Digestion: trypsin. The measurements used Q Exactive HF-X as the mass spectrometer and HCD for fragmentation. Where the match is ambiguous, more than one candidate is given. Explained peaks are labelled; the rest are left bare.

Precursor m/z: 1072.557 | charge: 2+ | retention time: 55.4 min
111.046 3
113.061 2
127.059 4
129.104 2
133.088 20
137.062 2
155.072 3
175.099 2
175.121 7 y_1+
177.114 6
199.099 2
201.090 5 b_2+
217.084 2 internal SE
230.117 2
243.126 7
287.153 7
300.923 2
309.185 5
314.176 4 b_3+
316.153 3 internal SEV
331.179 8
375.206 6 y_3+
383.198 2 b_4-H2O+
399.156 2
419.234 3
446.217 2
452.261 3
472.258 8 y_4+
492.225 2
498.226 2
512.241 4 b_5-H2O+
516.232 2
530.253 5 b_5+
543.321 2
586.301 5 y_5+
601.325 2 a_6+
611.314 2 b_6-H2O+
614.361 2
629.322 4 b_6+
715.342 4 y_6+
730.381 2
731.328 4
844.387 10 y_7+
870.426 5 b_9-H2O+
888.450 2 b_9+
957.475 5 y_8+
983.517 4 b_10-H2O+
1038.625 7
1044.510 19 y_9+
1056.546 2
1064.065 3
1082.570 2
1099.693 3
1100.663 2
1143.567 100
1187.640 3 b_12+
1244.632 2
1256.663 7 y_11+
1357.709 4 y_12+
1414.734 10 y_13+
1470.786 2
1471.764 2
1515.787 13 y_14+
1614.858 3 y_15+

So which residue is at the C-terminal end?
That is arginine (R).

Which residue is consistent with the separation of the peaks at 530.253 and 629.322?
A difference of 99.069 is observed; it matches valine (V), residue mass 99.068.

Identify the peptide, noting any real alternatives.
AEISEVTGTIVSIEENPAER
Confidence: 0.99
Other possibilities: nothing close